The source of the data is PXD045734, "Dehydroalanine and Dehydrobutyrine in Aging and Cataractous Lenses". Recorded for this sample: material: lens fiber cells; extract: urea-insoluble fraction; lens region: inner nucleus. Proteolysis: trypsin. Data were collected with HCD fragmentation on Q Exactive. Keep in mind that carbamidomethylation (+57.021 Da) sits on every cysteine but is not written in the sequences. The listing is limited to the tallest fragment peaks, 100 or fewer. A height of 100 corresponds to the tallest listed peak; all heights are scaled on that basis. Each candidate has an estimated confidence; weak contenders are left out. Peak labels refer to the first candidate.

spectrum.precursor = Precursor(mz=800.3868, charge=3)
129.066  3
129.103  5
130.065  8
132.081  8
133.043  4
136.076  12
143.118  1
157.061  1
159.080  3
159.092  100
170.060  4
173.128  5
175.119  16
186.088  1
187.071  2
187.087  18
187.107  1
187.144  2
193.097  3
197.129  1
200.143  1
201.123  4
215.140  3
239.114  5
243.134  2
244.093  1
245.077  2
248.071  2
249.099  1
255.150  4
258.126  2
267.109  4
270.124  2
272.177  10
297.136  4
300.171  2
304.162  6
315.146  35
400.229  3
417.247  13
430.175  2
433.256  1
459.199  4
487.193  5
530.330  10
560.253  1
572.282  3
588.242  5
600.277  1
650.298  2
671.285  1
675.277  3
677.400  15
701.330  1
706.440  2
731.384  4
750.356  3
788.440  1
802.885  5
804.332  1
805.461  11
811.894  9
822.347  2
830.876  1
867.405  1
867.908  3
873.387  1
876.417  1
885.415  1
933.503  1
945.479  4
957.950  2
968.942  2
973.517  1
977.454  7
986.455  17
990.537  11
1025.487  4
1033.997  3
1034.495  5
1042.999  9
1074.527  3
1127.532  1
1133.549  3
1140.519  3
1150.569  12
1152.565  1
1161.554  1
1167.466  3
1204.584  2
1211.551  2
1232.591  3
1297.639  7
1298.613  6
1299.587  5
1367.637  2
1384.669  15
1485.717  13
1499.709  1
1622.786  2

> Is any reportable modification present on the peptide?
No, nothing to report.

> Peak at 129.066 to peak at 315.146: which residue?
A difference of 186.080 is observed; it matches tryptophan (W), residue mass 186.079.

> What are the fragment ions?
y1 175.119
y2 304.162
y3 417.247
y4 530.330
y5 677.400
y6 805.461
y8 990.537
y9 1150.569
y10 1297.639
y11 1384.669
y12 1485.717
y13 1622.786
y13++ 811.894
y14++ 876.417
y15++ 957.950
y16++ 986.455
y17++ 1042.999
b2 129.066
b3 315.146
y6-NH3 788.440
y8-NH3 973.517
y9-NH3 1133.549
y11-NH3 1367.637
y13-H2O++ 802.885
y14-H2O++ 867.405
y14-NH3++ 867.908
y16-H2O++ 977.454
y17-H2O++ 1033.997
y17-NH3++ 1034.495
y18-NH3++ 1127.532
b3-H2O 297.136
internal-GQ 186.088
internal-LE-CO 215.140
internal-HT 239.114
internal-LE 243.134
internal-EH-H2O 249.099
internal-AW 258.126
internal-EH 267.109
internal-WI-CO 272.177
internal-WI 300.171
internal-YEH 430.175
internal-GYEH 487.193
C(cam) immonium 133.043
Y immonium 136.076
W immonium 159.092

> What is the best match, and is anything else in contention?
1. GAWIGYEHTSFCGQQFILER | 99%

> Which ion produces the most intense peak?
That's W immonium at m/z 159.092, in other words the immonium ion of tryptophan.

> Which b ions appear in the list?
b2 and b3.

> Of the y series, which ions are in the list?
y1, y2, y3, y4, y5, y6, y8, y9, y10, y11, y12, y13, y14, y15, y16 and y17.